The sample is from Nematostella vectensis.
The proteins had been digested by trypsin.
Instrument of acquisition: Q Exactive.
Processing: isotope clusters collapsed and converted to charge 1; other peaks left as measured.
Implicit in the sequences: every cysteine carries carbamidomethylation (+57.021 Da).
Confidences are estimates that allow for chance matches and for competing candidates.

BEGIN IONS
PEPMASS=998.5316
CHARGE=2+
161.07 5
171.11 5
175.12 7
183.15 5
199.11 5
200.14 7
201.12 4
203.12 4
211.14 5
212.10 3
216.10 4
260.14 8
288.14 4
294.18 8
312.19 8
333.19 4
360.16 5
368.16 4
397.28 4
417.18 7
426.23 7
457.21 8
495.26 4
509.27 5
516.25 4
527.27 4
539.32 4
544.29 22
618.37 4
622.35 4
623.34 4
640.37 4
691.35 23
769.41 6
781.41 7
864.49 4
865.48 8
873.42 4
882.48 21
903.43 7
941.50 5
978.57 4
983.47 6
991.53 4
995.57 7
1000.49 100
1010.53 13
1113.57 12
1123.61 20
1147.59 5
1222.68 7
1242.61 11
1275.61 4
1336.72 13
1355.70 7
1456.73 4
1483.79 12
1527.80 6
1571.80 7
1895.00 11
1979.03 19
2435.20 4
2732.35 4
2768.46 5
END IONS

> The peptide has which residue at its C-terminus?
R = arginine.

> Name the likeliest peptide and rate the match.
TPGSGLFNVLQTYGLTTAR
Match confidence: 99%

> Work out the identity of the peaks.
a2	171.11
y1	175.12
b2	199.11
b6-H2O	495.26
y7	781.41
y9	1010.53
y10	1123.61
y11	1222.68
y12	1336.72
y13	1483.79
y18	1895.00
Probably co-isolated: LPTLNTIEIPPDFPNWK, 2+, precursor 998.03. Ions: b2 211.14, b3 312.19, y2 333.19, b5 539.32, y4 544.29, b6 640.37, y5 691.35, y7 903.43, b9 995.57, y8 1000.49, y9 1113.57, y10 1242.61, y11 1355.70